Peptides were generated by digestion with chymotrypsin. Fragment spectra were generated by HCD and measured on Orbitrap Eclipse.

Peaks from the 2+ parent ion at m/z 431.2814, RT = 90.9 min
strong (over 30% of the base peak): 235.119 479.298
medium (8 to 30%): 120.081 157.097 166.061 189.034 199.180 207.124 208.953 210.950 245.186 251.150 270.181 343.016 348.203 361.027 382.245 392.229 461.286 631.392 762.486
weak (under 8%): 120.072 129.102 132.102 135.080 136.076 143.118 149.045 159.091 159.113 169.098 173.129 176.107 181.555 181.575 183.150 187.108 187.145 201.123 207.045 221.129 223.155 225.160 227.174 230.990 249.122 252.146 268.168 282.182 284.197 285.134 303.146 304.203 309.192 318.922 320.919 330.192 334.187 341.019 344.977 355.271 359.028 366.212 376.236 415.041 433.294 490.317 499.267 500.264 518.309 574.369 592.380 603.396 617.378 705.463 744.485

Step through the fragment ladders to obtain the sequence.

Since the precursor at m/z 431.2814 has charge 2+, its neutral mass is 860.548 Da.

The y ions, taken from the C-terminus, build up from water plus a proton (19.018):
y1 132.102: +113.084 = L/I
y2 245.186: +113.084 = L/I
y3 382.245: +137.059 = H
y4 479.298: +97.053 = P
y5 592.380: +113.082 = L/I
y6 705.463: +113.083 = L/I
y7 762.486: +57.023 = G
Delta mass, final y ion to intact peptide (MH+): 99.07 = V

From the N-terminus, the b series, with one proton (1.007) as its origin:
b(n) 157.097: +156.090 = possibly R, or G + V
b(n) 270.181: +113.084 = L/I
b(n) 617.378: +347.197 = a gap (residues unknown)
From the end of the b ladder to the whole peptide (MH+, less water): 226.17 = maybe L/I + L/I

The matching sequence is VGLIPHLL, which has a calculated mass of 860.548 Da. The mass differences alone cannot distinguish L from I.

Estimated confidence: 99%
Peak identities:
- y1+, 132.10
- y2+, 245.19
- y3+, 382.25
- y4+, 479.30
- y5+, 592.38
- y6+, 705.46
- y7+, 762.49
- b2+, 157.10
- b3+, 270.18
- b6+, 617.38
- b6++, 309.19
- y2-H2O+, 227.17
- y4-H2O+, 461.29
- a2+, 129.10
- internal GLI, 284.20
- internal IPH, 348.20